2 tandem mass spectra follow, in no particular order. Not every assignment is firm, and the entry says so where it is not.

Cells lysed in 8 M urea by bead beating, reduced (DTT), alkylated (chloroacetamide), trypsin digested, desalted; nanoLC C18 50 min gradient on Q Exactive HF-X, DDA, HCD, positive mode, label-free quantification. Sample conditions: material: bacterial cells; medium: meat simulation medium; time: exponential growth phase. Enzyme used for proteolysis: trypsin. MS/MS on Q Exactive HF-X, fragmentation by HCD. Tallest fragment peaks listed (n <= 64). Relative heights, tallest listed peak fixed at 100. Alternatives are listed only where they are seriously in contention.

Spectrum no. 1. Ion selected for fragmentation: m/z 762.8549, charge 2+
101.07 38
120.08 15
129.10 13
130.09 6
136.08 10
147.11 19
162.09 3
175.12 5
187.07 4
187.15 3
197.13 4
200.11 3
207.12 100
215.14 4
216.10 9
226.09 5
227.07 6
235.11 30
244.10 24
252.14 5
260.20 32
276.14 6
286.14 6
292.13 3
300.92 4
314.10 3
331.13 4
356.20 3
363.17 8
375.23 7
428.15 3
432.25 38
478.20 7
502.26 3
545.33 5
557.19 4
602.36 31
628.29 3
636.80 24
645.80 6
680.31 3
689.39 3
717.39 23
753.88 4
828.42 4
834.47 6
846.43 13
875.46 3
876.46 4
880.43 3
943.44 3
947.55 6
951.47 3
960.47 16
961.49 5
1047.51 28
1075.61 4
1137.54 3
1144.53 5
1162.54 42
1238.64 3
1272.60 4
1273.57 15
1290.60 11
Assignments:
147.11  y1 +K
260.20  y2 +L
375.23  y3 +D
432.25  y4 +G
545.33  y5 +I
602.36  y6 +G
717.39  y7 +D
846.43  y8 +E
960.47  y9 +N
1047.51  y10 +S
1162.54  y11 +D
1290.60  y12 +Q
645.80  y12^2+
235.11  b2 +SF
363.17  b3 +Q
478.20  b4 +D
129.10  y1-H2O
130.09  y1-NH3
828.42  y8-H2O
943.44  y9-NH3
1144.53  y11-H2O
1273.57  y12-NH3
636.80  y12-H2O^2+
207.12  a2
216.10  internal QD-CO
244.10  internal QD
276.14  internal FQ
286.14  internal DGI
331.13  internal QDS
101.07  imm(Q)
120.08  imm(F)
Candidates, best first:
* SFQDSNEDGIGDLK: uncertain
* SFQDSNEDGIGDIK: uncertain
Neutral mass: 1523.695 Da

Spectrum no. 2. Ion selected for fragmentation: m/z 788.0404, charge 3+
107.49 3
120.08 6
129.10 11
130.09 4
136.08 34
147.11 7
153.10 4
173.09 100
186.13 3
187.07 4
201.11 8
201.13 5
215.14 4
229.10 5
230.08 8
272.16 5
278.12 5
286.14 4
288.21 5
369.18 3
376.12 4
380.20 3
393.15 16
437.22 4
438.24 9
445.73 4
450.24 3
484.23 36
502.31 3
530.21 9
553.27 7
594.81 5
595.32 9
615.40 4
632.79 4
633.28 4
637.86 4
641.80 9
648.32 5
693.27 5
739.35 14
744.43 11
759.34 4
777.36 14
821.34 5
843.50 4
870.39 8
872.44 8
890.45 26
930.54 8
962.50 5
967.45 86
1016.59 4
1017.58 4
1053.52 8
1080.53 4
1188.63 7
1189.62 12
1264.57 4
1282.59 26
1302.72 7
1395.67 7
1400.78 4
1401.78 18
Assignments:
147.11  y1 +K
438.24  y3 +YQ
553.27  y4 +D
739.35  y5 +W
870.39  y6 +M
967.45  y7 +P
484.23  y7^2+
1080.53  y8 +I
380.20  b3 +EIH
437.22  b4 +G
648.32  b6 +PN
777.36  b7 +E
890.45  b8 +L
445.73  b8^2+
1053.52  b9 +Y
1282.59  b11 +ND
641.80  b11^2+
1395.67  b12 +I
129.10  y1-H2O
130.09  y1-NH3
872.44  b8-H2O
1264.57  b11-H2O
632.79  b11-H2O^2+
633.28  b11-NH3^2+
215.14  a2
201.11  internal PM-CO
229.10  internal PM
230.08  internal ND
278.12  internal YN
393.15  internal YND
530.21  internal PMWD
693.27  internal PMWDY
821.34  internal PMWDYQ
136.08  imm(Y)
Candidates, best first:
* EIHGPNELYNDIPMWDYQK: uncertain
* EIHGPNEIYNDIPMWDYQK: uncertain
Neutral mass: 2361.099 Da